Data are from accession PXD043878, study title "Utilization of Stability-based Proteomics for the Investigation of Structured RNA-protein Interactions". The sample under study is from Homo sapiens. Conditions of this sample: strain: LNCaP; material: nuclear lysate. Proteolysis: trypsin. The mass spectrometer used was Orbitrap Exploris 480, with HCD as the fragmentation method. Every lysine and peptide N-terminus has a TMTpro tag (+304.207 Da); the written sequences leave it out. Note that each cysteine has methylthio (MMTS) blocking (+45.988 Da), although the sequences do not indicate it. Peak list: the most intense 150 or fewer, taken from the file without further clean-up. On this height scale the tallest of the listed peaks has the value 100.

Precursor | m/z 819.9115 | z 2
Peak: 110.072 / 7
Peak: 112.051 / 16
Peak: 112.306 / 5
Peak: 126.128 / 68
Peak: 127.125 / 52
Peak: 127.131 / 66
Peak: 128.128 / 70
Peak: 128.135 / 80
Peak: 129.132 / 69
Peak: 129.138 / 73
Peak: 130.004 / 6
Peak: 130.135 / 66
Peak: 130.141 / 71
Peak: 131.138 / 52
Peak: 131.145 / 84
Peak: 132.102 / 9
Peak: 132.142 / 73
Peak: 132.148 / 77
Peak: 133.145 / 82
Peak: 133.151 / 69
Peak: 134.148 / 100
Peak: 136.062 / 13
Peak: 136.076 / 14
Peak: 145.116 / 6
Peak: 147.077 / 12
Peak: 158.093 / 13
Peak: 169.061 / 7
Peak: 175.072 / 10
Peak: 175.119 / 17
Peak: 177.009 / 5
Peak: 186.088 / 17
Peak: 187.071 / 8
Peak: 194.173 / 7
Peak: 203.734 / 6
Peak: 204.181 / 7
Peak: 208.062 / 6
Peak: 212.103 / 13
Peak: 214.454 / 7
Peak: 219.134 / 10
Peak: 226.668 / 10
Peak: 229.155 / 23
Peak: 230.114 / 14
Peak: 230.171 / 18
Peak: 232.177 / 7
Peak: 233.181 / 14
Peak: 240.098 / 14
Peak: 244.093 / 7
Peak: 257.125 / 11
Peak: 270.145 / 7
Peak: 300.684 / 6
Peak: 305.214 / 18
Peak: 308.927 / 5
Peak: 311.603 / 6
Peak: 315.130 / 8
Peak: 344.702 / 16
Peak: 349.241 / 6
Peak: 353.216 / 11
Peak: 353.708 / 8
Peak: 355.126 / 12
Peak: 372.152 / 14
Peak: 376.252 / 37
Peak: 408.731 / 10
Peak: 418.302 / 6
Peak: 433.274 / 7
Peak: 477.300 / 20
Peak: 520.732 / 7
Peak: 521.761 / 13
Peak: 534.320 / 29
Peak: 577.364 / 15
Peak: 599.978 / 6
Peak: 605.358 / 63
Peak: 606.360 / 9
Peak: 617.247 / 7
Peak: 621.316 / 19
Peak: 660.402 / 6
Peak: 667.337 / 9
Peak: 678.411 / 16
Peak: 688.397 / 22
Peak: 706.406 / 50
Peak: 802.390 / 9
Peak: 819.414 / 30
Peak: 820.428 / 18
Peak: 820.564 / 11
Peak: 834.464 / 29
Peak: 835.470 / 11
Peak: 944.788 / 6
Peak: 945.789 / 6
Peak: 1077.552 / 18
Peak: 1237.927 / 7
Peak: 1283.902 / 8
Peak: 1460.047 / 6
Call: ATGATQQDANASSL (0.99)
Calculated mass: 1637.8181 Da; Backbone bonds with an ion: 8 of 13; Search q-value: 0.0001; Taxon: Homo sapiens; Termini: one end was not made by the enzyme; Order not shown by the fragments: Q7-D8, A9-S12, S13-L14
Ions assigned:
m/z 134.148: reporter
m/z 131.145: reporter
m/z 133.145: reporter
m/z 128.135: reporter
m/z 132.148: reporter
m/z 132.142: reporter
m/z 129.138: reporter
m/z 130.141: reporter
m/z 128.128: reporter
m/z 129.132: reporter
m/z 133.151: reporter
m/z 126.128: reporter
m/z 130.135: reporter
m/z 127.131: reporter
m/z 605.358: b4
m/z 131.138: reporter
m/z 127.125: reporter
m/z 706.406: b5
m/z 376.252: b1
m/z 534.320: b3
m/z 834.464: b6
m/z 688.397: b5-H2O
m/z 477.300: b2
m/z 1077.552: b8
m/z 305.214: cleaved tag
m/z 678.411: a5
m/z 577.364: a4
m/z 230.114: int TGA
m/z 372.152: int QQD
m/z 212.103: int TGA-H2O
m/z 257.125: int ANA
m/z 835.470: b6+i
m/z 219.134: y2
m/z 606.360: b4+i
m/z 315.130: int QDA